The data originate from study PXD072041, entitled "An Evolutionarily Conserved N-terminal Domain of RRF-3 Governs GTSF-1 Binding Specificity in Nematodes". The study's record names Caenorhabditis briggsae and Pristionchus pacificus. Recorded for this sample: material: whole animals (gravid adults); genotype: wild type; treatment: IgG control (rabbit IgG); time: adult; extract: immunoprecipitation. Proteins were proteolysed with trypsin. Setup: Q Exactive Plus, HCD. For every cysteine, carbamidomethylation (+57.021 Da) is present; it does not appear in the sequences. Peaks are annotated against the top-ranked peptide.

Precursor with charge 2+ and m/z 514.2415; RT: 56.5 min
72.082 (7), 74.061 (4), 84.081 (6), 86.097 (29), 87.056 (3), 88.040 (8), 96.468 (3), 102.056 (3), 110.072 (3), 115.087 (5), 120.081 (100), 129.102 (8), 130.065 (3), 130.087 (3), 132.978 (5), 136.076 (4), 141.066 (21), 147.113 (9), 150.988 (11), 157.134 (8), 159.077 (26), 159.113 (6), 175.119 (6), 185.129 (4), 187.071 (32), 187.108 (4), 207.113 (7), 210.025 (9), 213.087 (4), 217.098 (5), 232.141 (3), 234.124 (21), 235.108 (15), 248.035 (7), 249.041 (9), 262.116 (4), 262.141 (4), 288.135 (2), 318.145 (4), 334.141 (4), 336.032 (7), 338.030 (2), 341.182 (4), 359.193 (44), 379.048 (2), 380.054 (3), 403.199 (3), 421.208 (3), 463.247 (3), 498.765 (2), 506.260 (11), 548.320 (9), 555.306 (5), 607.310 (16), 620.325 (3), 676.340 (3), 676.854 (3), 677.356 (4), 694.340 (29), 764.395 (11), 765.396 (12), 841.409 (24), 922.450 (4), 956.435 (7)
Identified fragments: 74.06 (imm T); 84.08 (imm K-NH3); 88.04 (imm D); 120.08 (imm F); 129.10 (y1-H2O); 130.09 (y1-NH3); 147.11 (y1); 159.08 (a2); 187.07 (b2); 207.11 (FS-CO internal); 213.09 (PD internal); 217.10 (FS-H2O internal); 235.11 (FS internal); 262.14 (y2); 334.14 (b3); 341.18 (y3-H2O); 359.19 (y3); 421.21 (y7^2+); 506.26 (y4); 607.31 (y5); 694.34 (y6); 841.41 (y7); 956.44 (y8)
Sequence: ADFSTFPDK (prob. 0.99)
Modified residues: none | Error: +2.5 ppm | Matched intensity: 58% | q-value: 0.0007 | From protein: Alpha-1,4 glucan phosphorylase (WBGene00276161, A0A2A6CT60) | Location: 361-369 | Species: Pristionchus pacificus | Neutral mass: 1026.468 Da